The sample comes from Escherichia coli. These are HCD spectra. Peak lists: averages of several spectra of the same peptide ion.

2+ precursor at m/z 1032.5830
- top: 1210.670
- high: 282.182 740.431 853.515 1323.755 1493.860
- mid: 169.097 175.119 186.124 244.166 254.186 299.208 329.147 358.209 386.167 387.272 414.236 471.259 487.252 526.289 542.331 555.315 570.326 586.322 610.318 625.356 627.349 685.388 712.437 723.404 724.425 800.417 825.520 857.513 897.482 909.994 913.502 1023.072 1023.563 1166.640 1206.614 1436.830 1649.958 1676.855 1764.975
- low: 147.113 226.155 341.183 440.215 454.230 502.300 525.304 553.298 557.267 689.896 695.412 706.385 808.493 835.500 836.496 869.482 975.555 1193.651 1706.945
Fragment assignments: 147.113 = y1+, 244.166 = y2+, 358.209 = y3+, 487.252 = y4+, 586.322 = y5+, 685.388 = y6+, 800.417 = y7+, 913.502 = y8+, 1210.670 = y11+, 1323.755 = y12+, 1436.830 = y13+, 1493.860 = y14+, 1649.958 = y16+, 1764.975 = y17+, 226.155 = y2-H2O+, 341.183 = y3-NH3+, 1193.651 = y11-NH3+, 282.182 = b2-H2O+, 454.230 = b4-H2O+, 553.298 = b5-H2O+, 610.318 = b6-H2O+, 723.404 = b7-H2O+, 836.496 = b8-H2O+, 329.147 = int(DGVG), 440.215 = int(VENP), 526.289 = int(PTVLD), 625.356 = int(PTVLDV)
Assignment: LK[Carboxymethyl]DGVGLLPTVLDVVENPK (confidence 99%)
Monoisotopic mass: 2063.1514 Da; Matched intensity: 49%; Backbone bonds with an ion: 14 of 18; From protein: D-methionine-binding lipoprotein MetQ (metQ, P28635); Position in protein: 157-175; Protein's organism: Escherichia coli; Residues the ladder does not order: L1-K2, G4-V5, P9-V11